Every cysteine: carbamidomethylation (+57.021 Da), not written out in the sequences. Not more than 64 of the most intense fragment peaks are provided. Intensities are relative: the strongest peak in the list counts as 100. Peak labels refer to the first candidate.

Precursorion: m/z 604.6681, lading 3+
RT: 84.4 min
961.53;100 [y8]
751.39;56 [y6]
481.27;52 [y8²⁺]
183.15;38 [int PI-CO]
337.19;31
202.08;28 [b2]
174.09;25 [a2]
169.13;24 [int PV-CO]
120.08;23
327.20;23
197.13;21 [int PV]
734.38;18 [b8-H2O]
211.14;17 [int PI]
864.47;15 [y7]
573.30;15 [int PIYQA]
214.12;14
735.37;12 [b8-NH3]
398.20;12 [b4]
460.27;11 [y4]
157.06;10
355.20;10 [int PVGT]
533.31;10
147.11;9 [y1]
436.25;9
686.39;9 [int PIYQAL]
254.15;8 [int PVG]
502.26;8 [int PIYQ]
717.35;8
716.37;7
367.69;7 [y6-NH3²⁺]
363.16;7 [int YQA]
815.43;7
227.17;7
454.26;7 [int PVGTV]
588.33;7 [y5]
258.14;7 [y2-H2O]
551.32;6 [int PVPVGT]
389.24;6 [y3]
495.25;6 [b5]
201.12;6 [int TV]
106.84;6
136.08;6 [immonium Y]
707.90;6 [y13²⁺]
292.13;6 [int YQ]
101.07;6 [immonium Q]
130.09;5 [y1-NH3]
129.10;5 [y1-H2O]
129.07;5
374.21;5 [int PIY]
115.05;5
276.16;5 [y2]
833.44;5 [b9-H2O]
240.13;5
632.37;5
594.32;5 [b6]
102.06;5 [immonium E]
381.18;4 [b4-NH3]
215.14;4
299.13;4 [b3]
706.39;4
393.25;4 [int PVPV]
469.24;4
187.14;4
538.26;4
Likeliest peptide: NSPVPVGTVPIYQALEK [very strong, 99%]
Formula: C83H134N20O25
Theoretical neutral mass: 1810.9829 Da
Error: -0.2 ppm
Explained intensity: 76%
Bond coverage: 13 of 16
Source protein: ThiC-associated domain-containing protein (AXG93_1278s1140, A0A176WS42)
Protein's organism: Marchantia polymorpha
Residues the ladder does not order: N1-S2, G7-V9

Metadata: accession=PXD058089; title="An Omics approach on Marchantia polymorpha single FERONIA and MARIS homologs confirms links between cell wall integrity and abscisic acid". Organism of origin: Marchantia polymorpha. Recorded for this sample: run type: fraction series; material: thallus with rhizoids; pooled conditions: Tak-1, Tak-2, Mpfer-1, Mpmri-1; extract: strong cation exchange fractionation; fraction: SCX fraction 5. The digesting enzyme was trypsin. Mass spectrometer: Q Exactive Plus. Fragmentation method: HCD.